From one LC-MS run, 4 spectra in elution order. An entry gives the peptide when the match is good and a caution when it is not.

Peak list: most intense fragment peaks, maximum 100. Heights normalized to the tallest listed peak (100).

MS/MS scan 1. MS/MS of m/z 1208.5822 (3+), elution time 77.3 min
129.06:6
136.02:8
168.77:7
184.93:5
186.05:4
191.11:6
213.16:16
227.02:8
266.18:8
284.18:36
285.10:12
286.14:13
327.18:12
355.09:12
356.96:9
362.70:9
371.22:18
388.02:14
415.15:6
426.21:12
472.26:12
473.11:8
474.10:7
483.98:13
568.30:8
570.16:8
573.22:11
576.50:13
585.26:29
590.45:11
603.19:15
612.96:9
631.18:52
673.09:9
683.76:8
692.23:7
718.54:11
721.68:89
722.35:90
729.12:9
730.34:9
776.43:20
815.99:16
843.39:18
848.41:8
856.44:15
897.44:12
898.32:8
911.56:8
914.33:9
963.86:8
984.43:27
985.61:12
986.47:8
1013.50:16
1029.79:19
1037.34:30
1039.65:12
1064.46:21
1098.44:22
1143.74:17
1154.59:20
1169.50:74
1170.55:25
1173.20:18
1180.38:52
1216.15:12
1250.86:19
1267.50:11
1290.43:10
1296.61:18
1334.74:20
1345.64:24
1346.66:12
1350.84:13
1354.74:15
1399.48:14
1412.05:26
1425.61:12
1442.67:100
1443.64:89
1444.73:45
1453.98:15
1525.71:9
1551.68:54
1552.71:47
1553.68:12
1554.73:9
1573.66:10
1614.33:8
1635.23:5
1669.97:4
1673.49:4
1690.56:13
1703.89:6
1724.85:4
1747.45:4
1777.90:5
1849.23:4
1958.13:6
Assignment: LAEASREVQNAPDAVPEGSMEPPALDTSWVEATR
Estimated confidence: good, 90%
Share of listed intensity explained: 41%
Fragment ions: y7 (848.41); y9 (1064.46); y12 (1345.64); y13 (1442.67); y13^2 (722.35); y19^2 (1037.34); b2 (184.93); b5 (472.26); b8 (856.44); b9 (984.43); b10 (1098.44); b11 (1169.50); b11^2 (585.26); b15 (1551.68); b15^2 (776.43); b17 (1777.90); a3 (286.14); b9 isotope (985.61); b11 isotope (1170.55); y12 isotope (1346.66); y13 isotope (1443.64); b15 isotope (1552.71)

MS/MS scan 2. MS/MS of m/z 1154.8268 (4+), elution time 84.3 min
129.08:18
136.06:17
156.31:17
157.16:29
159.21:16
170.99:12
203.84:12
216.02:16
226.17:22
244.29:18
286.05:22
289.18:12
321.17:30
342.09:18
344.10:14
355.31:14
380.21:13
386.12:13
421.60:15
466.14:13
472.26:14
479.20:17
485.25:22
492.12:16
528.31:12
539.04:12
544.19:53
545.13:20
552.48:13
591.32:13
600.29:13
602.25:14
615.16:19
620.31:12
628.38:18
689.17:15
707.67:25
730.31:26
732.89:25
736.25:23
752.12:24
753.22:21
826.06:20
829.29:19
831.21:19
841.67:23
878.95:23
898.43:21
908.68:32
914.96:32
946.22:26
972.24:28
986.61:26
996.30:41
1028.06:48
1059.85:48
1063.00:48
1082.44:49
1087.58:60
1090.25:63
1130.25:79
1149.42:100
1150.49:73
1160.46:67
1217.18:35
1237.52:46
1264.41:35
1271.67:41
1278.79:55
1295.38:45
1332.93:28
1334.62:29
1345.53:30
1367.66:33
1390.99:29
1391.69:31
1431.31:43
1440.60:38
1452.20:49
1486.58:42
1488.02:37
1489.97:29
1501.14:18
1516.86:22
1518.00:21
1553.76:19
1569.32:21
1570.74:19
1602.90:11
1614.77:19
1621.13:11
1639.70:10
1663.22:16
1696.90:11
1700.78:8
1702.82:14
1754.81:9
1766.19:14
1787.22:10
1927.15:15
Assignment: VLEDNSIPFDPILYLGEHLMRHNPDYVSDIQSNSYVQGLK
Estimated confidence: fair, 70%
Fragment ions: y3^2 (159.21); y5 (544.19); y15 (1700.78); y19^2 (1082.44); y20^2 (1160.46); y26^2 (1501.14); b3 (342.09); b10 (1130.25); b20^2 (1149.42); b22^2 (1295.38); y1-H2O (129.08); y12-NH3 (1334.62); y16^2 or y8 (908.68); imm(Y) (136.06); y5 isotope (545.13)

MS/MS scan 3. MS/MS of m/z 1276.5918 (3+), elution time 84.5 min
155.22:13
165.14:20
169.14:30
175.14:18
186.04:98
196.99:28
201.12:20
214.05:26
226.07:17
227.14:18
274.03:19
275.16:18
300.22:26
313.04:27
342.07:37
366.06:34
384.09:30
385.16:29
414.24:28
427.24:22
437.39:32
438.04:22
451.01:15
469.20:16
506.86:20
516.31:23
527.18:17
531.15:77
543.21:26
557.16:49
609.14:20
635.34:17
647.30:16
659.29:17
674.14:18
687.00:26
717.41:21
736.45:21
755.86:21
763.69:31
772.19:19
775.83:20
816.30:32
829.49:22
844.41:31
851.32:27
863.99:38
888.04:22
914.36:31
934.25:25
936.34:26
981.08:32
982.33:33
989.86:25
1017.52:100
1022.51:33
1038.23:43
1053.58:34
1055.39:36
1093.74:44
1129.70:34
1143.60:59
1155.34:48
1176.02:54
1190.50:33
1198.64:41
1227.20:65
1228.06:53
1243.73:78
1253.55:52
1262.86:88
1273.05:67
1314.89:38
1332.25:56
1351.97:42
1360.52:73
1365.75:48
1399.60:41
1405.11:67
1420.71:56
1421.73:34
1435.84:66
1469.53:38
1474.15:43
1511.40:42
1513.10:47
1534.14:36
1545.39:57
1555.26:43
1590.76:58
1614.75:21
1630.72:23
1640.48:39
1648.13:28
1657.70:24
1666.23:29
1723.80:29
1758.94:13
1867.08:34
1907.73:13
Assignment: unknown

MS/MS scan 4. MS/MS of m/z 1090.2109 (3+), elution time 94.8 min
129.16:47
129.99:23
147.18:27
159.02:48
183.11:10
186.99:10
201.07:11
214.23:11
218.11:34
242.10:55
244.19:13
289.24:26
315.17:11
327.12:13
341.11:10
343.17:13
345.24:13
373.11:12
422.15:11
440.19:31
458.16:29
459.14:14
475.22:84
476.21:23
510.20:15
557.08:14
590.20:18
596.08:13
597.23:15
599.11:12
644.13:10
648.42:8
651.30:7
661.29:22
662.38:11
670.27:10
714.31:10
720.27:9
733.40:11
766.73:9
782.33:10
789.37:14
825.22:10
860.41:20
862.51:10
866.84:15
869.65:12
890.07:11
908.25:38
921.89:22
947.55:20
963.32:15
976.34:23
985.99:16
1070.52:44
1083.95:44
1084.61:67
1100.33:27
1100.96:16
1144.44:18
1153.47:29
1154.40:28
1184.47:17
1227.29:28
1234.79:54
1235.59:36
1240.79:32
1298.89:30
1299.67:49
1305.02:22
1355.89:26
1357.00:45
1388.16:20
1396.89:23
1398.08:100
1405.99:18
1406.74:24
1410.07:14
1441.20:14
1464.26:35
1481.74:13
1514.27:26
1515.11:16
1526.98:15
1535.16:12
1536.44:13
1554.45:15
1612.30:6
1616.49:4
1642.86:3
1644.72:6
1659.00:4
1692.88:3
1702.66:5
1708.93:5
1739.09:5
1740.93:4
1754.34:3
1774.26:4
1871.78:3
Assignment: not identified

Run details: Sample from Xenopus laevis. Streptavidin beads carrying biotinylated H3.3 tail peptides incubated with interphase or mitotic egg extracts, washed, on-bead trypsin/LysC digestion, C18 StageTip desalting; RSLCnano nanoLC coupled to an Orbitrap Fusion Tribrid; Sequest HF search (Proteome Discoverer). The sample: material: egg extract; extract: biotinylated H3.3 N-terminal tail peptide pull-down, streptavidin beads. Protease: trypsin. Fragmentation: HCD. Low-resolution MS/MS; allow 0.5 m/z on fragment masses.